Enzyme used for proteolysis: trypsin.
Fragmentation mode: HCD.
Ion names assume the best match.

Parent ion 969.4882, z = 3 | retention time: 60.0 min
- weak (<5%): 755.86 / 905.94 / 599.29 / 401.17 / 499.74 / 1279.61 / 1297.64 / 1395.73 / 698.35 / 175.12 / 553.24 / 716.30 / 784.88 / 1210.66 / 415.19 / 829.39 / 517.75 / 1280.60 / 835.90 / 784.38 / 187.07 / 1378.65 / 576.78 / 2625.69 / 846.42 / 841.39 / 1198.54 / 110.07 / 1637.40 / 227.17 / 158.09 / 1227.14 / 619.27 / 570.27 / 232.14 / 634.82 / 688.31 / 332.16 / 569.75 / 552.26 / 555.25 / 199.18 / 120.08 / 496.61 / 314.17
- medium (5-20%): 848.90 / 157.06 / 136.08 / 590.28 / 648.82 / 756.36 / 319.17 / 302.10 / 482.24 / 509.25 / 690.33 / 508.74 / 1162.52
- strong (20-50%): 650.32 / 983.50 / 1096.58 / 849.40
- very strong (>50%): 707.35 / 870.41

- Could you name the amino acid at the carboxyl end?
  Arginine, R.

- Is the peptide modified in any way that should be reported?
  Yes. What should be reported: acetylation on the N-terminus.

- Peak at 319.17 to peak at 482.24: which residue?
  The residue mass of tyrosine (Y) is 163.06, which matches the gap of 163.07.

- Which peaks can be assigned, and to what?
  y1 +R = 175.12, y2 +G = 232.14, y3 +S = 319.17, y4 +Y = 482.24, y6 +PA = 650.32, y7 +G = 707.35, y8 +Y = 870.41, y9 +I = 983.50, y10 +I = 1096.58, y13 +GEI = 1395.73, b9 = 1198.54, b12 2+ +VVD = 756.36, b13 2+ +G = 784.88, b14 2+ +E = 849.40, b15 2+ +I = 905.94, y1-NH3 = 158.09, y7-NH3 = 690.33, b4-H2O = 553.24, b5-H2O = 716.30, b6-H2O = 829.39, b10-H2O = 1279.61, b11-H2O = 1378.65, int(GE) = 187.07, int(II-CO) = 199.18, int(II) = 227.17, int(DGE) = 302.10, int(VVD) = 314.17, int(PAY) = 332.16, int(VDGE) = 401.17, int(DGEI) = 415.19, imm(H) = 110.07, imm(Y) = 136.08

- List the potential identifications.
  (ac)-DLYHYITSYVVDGEIIIYGPAYSGR
Certainty: 0.90